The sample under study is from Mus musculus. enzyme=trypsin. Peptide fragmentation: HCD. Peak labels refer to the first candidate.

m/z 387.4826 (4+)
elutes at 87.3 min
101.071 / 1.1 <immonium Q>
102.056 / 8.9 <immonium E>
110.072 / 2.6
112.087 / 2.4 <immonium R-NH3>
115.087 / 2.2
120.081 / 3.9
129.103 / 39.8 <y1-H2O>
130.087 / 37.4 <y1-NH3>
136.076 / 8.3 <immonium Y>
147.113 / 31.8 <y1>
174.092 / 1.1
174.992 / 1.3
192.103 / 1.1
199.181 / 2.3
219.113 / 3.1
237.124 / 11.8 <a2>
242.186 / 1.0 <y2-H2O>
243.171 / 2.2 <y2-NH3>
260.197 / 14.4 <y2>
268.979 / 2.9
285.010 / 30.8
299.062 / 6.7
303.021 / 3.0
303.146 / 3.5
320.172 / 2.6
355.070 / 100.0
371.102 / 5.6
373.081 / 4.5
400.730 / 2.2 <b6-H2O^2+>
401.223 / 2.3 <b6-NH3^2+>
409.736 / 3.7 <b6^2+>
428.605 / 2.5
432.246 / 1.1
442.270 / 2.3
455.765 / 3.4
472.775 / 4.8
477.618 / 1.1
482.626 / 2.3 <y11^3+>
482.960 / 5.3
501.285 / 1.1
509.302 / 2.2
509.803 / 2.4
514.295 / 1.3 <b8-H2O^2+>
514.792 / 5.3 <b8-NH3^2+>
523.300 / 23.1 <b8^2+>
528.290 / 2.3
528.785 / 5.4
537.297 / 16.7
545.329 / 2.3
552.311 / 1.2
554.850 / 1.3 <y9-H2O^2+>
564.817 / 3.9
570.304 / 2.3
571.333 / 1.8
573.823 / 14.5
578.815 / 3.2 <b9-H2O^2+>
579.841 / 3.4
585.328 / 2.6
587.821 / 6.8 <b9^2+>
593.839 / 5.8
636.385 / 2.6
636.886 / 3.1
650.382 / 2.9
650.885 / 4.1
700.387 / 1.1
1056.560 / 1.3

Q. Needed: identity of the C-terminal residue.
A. K, lysine.

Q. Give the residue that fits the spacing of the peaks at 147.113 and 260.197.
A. It works out to 113.084, which fits leucine or isoleucine (L/I) (residue mass 113.084).

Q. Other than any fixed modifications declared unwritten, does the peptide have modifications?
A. Modifications to report: none.

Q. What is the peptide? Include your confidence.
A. TYRQIRLNELLK (secure, 99%)

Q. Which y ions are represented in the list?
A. y1, y2 and y11.

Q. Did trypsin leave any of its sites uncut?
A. No cut occurred after R3 and R6, so the count is 2.